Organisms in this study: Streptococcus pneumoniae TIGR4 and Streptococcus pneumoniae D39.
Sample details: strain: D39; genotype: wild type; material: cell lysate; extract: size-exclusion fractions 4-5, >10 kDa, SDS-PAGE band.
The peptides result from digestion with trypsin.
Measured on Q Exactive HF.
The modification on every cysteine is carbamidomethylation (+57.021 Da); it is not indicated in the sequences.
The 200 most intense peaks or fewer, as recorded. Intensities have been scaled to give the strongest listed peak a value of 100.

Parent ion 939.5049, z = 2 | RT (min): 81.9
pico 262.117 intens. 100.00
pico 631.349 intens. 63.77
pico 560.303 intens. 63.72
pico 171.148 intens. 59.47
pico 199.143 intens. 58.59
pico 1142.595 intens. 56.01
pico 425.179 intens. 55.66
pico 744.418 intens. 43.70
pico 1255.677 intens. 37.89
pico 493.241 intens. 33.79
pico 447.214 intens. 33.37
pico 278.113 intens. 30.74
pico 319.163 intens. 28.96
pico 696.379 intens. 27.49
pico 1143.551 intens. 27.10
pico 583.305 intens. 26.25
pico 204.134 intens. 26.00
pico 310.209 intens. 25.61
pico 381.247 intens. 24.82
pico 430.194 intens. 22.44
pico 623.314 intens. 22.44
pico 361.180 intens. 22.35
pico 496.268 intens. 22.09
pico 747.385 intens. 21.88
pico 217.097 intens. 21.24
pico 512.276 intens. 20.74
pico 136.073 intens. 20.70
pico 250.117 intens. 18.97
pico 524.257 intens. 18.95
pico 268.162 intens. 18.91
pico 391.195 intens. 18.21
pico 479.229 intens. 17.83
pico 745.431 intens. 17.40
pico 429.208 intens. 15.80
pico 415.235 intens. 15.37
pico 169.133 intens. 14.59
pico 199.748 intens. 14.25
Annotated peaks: Imm-Y (136.073), a2 (171.148), b2 (199.143), y2 (204.134), internal NY-CO (250.117), internal FN (262.117), internal NY (278.113), internal PVL (310.209), y3 (319.163), internal PVLA (381.247), internal NYI (391.195), internal FNY (425.179), y4-H2O (429.208), y4-NH3 (430.194), y4 (447.214), y5 (560.303), b5 (623.314), y6 (631.349), y7 (744.418), y11 (1142.595), y12 (1255.677)
Peptide: VVFNYISDPVLALQDGK
Confidence: 99%
Precursor error: +0.9 ppm | Organism: Streptococcus pneumoniae | Precursor neutral mass: 1876.995 Da | Stretches of unproven order: F3-Y5, S7-V10, G16-K17